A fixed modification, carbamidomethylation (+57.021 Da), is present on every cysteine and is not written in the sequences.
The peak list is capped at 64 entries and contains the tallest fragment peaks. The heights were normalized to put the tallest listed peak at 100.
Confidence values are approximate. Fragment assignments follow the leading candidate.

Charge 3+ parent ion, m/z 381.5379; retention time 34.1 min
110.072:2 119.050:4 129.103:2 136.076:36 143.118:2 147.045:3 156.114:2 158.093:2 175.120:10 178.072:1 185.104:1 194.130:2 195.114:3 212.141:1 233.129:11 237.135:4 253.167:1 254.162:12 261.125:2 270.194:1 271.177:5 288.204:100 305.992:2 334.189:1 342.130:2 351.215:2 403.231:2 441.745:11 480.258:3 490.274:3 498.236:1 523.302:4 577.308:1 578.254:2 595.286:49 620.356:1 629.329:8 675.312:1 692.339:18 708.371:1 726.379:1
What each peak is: y1 +R at 175.120, y2 +L at 288.204, y3 +D at 403.231, y5 +PE at 629.329, y7++ +PR at 441.745, y8++ +P at 490.274, b2 +YP at 261.125, y1-NH3 at 158.093, y2-H2O at 270.194, y2-NH3 at 271.177, a2 at 233.129, PP internal at 195.114, PR internal at 254.162, PED internal at 342.130, PPR internal at 351.215, PRPE internal at 480.258, RPED internal at 498.236, PPRPE internal at 577.308, PRPED internal at 595.286, PPRPED internal at 692.339, PRPEDL internal at 708.371, Y immonium at 136.076
Peptide call: YPPRPEDLR (98%)
Molecular formula: C51H79N15O15
Calculated monoisotopic mass: 1141.5880 Da
Share of listed intensity explained: 88%
Protein match: Probable bifunctional dTTP/UTP pyrophosphatase/methyltransferase protein (ASMTL, O95671)
Residues: 213-221
Organism: Homo sapiens

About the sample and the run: Sampled organism(s): Homo sapiens. Method used for fragmentation: HCD.